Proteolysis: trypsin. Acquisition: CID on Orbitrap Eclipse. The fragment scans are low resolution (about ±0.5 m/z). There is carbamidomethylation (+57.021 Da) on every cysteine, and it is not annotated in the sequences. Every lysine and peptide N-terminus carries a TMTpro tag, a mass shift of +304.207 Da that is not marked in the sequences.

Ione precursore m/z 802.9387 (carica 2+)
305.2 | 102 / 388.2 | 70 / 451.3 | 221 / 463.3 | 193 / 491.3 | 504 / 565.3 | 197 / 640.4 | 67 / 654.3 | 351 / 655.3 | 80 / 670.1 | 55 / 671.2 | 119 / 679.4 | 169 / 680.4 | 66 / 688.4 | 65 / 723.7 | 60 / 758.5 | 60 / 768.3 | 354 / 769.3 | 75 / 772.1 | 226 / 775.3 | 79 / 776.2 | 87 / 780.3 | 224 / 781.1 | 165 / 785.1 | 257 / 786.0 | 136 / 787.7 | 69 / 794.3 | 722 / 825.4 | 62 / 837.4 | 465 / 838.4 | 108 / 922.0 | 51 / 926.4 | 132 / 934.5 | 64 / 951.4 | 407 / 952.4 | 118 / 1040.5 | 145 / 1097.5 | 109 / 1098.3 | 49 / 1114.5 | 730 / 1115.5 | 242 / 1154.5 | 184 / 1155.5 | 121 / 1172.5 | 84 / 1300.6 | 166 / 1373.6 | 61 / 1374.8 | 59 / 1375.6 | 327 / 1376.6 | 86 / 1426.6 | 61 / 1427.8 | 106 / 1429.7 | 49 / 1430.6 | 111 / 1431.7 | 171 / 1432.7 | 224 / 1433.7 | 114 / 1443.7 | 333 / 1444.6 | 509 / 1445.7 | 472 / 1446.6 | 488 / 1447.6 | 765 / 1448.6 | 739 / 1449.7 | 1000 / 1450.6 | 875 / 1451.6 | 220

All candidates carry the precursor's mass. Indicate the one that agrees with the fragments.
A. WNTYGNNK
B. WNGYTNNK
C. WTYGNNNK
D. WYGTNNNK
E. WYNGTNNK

Select E (WYNGTNNK).

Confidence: 99%
Labelled peaks: 451.3 (y1), 565.3 (y2), 679.4 (y3), 780.3 (y4), 837.4 (y5), 951.4 (y6), 1114.5 (y7), 491.3 (b1), 654.3 (b2), 768.3 (b3), 825.4 (b4), 926.4 (b5), 1040.5 (b6), 1154.5 (b7), 934.5 (y6-NH3), 1097.5 (y7-NH3), 463.3 (a1), 794.3 (precursor-H2O(2+)), 655.3 (b2 M+1), 680.4 (y3 M+1), 769.3 (b3 M+1), 838.4 (y5 M+1), 952.4 (y6 M+1), 1098.3 (y7-NH3 M+1), 1115.5 (y7 M+1), 1155.5 (b7 M+1)